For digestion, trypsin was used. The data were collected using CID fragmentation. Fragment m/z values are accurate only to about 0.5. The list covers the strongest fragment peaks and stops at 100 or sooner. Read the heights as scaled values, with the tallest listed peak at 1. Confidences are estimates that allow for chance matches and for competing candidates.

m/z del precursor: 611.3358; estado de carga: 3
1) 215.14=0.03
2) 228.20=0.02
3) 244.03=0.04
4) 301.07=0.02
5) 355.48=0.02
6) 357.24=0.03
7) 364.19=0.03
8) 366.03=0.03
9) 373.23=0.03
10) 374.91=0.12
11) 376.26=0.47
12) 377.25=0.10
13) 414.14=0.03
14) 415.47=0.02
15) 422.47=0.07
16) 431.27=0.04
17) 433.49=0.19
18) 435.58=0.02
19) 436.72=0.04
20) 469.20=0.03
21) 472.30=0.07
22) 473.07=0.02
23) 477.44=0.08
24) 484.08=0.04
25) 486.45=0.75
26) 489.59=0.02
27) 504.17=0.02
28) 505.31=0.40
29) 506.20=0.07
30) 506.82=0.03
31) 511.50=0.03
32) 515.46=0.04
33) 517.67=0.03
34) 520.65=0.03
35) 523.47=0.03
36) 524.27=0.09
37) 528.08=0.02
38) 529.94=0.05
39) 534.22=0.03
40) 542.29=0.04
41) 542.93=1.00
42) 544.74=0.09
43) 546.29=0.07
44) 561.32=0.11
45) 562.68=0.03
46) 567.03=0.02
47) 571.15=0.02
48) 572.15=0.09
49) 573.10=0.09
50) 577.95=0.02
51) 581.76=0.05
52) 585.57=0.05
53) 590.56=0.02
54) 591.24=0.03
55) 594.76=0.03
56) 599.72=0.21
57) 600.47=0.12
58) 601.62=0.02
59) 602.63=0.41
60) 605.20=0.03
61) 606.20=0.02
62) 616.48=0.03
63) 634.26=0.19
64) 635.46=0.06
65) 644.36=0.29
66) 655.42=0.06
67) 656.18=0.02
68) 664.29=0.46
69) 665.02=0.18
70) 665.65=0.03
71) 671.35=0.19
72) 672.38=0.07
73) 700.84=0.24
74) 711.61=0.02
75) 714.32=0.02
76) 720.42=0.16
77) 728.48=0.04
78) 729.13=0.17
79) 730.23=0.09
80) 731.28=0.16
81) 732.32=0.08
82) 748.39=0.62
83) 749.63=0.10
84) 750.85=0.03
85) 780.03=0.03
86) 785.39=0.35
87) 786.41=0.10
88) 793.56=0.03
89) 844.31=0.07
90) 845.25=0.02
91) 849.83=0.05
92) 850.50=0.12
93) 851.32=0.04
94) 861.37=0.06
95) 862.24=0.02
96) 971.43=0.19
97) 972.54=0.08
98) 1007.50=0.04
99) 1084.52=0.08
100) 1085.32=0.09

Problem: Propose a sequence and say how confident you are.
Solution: [+229.1629]-QDVVNWLNEEK[+229.1629] (prob. 0.99)

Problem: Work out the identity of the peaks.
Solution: 376.26 is y1 +K[+229.1629]; 505.31 is y2 +E; 634.26 is y3 +E; 748.39 is y4 +N; 374.91 is y4(2+); 861.37 is y5 +L; 431.27 is y5(2+); 524.27 is y6(2+) +W; 671.35 is b4; 785.39 is b5 +N; 971.43 is b6 +W; 486.45 is b6(2+); 1084.52 is b7 +L; 542.93 is b7(2+); 599.72 is b8(2+) +N; 664.29 is b9(2+) +E; 731.28 is y4-NH3; 477.44 is b6-H2O(2+); 572.15 is b3 or y7-H2O(2+); 729.13 is b10(2+) or y10-H2O(2+); 377.25 is y1+i; 506.20 is y2+i; 672.38 is b4+i; 732.32 is y4-NH3+i; 786.41 is b5+i; 862.24 is y5+i; 972.54 is b6+i

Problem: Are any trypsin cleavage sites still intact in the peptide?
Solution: Missed sites: 0.

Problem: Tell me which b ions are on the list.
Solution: b4, b5, b6, b7, b8 and b9.

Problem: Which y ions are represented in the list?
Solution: y1, y2, y3, y4, y5 and y6.

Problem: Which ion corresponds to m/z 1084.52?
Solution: The ion b7 gives the peak at m/z 1084.52; it corresponds to the first 7 residues (QDVVNWL), charge 1+.